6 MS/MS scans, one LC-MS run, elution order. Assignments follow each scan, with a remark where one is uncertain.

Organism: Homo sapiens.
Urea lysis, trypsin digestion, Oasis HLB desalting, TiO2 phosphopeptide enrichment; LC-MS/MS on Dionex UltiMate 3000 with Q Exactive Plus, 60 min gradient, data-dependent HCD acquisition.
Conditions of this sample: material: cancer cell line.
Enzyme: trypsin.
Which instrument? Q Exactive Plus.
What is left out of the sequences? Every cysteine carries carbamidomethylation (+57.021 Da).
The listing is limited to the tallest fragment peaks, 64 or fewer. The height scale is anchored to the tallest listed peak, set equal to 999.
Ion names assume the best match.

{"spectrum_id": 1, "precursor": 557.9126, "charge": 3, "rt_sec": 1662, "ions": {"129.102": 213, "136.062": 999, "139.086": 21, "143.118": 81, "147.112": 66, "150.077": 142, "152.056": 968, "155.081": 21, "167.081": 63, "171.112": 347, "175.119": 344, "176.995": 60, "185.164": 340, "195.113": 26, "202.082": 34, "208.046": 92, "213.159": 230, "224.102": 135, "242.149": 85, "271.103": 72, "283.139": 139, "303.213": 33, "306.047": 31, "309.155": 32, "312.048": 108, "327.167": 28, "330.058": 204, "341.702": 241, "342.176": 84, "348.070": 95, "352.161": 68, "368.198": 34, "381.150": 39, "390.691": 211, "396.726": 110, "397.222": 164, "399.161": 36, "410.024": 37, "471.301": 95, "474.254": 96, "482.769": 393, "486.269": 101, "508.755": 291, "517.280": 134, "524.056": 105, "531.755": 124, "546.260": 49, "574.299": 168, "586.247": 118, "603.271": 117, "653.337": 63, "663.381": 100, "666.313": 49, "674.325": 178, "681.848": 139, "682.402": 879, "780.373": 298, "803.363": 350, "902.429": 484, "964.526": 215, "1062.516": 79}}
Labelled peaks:
175.12,y1
303.21,y2
780.37,y6
390.69,y6^2+
1062.52,y9
531.76,y9^2+
171.11,b2
242.15,b3
471.30,y4-H3PO4
682.40,y6-H3PO4
341.70,y6-H3PO4^2+
964.53,y9-H3PO4
482.77,y9-H3PO4^2+
666.31,b8-H3PO4
143.12,a2
283.14,internal-PGQ
Interpretation: LGASNS(+79.97)PGQPNS(+79.97)VKR
Confidence in the match: 0.65
Alternative assignments: LGAS(+79.97)NSPGQPNS(+79.97)VKR - 0.30
Localization is not certain.

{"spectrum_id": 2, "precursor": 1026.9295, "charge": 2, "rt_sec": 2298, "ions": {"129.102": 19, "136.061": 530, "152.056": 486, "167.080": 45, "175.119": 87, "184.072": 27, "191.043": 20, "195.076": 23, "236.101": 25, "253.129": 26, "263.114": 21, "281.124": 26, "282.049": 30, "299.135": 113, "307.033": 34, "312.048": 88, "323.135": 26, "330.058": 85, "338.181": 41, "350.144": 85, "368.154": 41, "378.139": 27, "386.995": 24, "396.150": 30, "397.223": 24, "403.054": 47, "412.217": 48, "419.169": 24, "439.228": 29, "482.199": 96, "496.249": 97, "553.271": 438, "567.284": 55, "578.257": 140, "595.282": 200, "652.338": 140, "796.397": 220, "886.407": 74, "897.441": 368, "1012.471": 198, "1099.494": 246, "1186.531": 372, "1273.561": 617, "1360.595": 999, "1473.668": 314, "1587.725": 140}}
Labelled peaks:
175.12,y1
338.18,y2
439.23,y3
496.25,y4
553.27,y5
652.34,y6
796.40,y8
897.44,y9
1012.47,y10
1099.49,y11
1186.53,y12
1273.56,y13
1360.60,y14
1473.67,y15
1587.73,y16
886.41,y18^2+
282.05,b2
184.07,b2-H3PO4
281.12,b3-H3PO4
368.15,b4-H3PO4
482.20,b5-H3PO4
595.28,b6-H3PO4
299.14,internal-PSN
412.22,internal-PSNL
Interpretation: NS(+79.97)PSNLSSSSDTGSVGGTYR
Confidence in the match: 0.98
Modified residues: phosphorylation on S2 | Monoisotopic mass: 2051.8433 Da

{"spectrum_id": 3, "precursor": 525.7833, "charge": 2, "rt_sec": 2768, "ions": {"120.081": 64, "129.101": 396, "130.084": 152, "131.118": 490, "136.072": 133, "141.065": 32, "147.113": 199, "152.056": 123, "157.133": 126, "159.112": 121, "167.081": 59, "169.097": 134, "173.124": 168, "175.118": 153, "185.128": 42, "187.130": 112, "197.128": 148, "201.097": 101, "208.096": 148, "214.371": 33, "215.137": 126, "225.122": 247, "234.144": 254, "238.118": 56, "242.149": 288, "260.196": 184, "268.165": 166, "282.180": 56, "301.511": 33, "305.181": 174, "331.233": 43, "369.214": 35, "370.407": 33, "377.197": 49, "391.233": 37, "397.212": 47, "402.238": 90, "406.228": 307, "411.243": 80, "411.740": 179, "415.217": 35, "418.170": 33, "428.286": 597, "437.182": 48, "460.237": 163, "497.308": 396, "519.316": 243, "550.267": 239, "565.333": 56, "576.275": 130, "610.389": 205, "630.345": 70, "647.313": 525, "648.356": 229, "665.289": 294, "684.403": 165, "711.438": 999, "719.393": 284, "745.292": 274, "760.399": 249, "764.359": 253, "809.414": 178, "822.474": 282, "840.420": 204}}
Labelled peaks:
147.11,y1
260.20,y2
331.23,y3
428.29,y4
809.41,y7
242.15,b2
129.10,y1-H2O
130.08,y1-NH3
497.31,y5-H3PO4
610.39,y6-H3PO4
711.44,y7-H3PO4
460.24,y8-H2O^2+
225.12,b2-NH3
282.18,internal-PAL
Interpretation: LQTLS(+79.97)PALK
Confidence in the match: 0.99
Modified residues: phosphorylation on S5 | Monoisotopic mass: 1049.5522 Da

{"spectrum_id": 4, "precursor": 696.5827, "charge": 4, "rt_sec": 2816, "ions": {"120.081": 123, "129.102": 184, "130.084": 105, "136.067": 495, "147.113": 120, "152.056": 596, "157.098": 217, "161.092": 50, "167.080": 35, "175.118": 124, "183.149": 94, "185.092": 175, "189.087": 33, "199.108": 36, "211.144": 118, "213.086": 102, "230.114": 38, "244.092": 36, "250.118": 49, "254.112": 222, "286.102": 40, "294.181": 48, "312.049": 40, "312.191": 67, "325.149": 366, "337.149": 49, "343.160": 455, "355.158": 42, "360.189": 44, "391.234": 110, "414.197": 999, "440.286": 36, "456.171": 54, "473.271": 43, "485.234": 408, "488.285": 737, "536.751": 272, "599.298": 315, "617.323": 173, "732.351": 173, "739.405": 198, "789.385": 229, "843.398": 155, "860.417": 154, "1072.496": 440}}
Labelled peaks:
147.11,y1
294.18,y2
391.23,y3
488.29,y4
617.32,y5
732.35,y6
860.42,y7
1072.50,y9
536.75,y9^2+
599.30,y15^3+
185.09,b2
129.10,y1-H2O
130.08,y1-NH3
167.08,b2-H2O
355.16,b4-H3PO4
789.39,b8-H3PO4
157.10,a2
183.15,internal-PL-CO
199.11,internal-PT
211.14,internal-PL
213.09,internal-PD
244.09,internal-DQ
312.19,internal-PLT
440.29,internal-KPLT
456.17,internal-PDQD
120.08,F immonium
Interpretation: SPTS(+79.97)PSHLTHFKPLTPDQDEPPFK
Confidence in the match: 0.60
Alternative assignments: S(+79.97)PTSPSHLTHFKPLTPDQDEPPFK - 0.10; SPT(+79.97)SPSHLTHFKPLTPDQDEPPFK - 0.10; SPTSPSHLTHFKPLT(+79.97)PDQDEPPFK - 0.05
Localization is not certain.

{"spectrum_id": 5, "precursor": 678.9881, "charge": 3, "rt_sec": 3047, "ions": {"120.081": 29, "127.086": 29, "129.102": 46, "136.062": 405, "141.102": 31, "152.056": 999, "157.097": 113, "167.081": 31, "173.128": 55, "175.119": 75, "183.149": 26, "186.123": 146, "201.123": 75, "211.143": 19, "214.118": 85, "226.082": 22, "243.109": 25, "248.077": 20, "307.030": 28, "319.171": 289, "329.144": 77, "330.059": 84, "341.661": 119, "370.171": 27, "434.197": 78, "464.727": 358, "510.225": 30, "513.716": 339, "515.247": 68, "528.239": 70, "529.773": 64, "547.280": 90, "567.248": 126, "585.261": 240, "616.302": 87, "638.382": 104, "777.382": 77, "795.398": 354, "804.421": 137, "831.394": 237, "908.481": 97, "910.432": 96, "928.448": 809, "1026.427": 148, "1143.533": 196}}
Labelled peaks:
175.12,y1
319.17,y3
434.20,y4
547.28,y5
1026.43,y9
513.72,y9^2+
329.14,b4
528.24,b7
585.26,b8
795.40,b10
908.48,b11
616.30,y6-H3PO4
831.39,y8-H3PO4
928.45,y9-H3PO4
464.73,y9-H3PO4^2+
515.25,y10-H3PO4^2+
167.08,b2-H2O
510.23,b7-H2O
567.25,b8-H2O
777.38,b10-H2O
157.10,a2
183.15,internal-PL-CO
211.14,internal-PL
370.17,internal-PSGGA
Interpretation: SPSGGAAGPLLTPSQS(+79.97)LDGSR
Confidence in the match: 0.90
Alternative assignments: SPSGGAAGPLLTPS(+79.97)QSLDGSR - 0.10
Localization is not certain.
Modified residues: phosphorylation on S16 | Monoisotopic mass: 2033.9419 Da

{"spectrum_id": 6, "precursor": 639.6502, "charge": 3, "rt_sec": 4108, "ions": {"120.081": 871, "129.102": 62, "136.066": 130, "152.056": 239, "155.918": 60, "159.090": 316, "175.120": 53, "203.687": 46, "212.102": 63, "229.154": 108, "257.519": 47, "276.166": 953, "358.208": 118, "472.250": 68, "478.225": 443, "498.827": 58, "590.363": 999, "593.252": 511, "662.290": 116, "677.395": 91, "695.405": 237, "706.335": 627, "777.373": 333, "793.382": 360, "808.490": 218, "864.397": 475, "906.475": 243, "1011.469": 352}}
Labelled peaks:
175.12,y1
276.17,y2
478.23,y4
593.25,y5
706.34,y6
777.37,y7
864.40,y8
1011.47,y9
793.38,b7
906.48,b8
662.29,b6-H2O
695.41,b7-H3PO4
808.49,b8-H3PO4
120.08,F immonium
Interpretation: KS(+79.97)PLSSILFSALDSDTR
Confidence in the match: 0.85
Alternative assignments: KSPLS(+79.97)SILFSALDSDTR - 0.10
Localization is not certain.
Modified residues: phosphorylation on S2 | Monoisotopic mass: 1915.9292 Da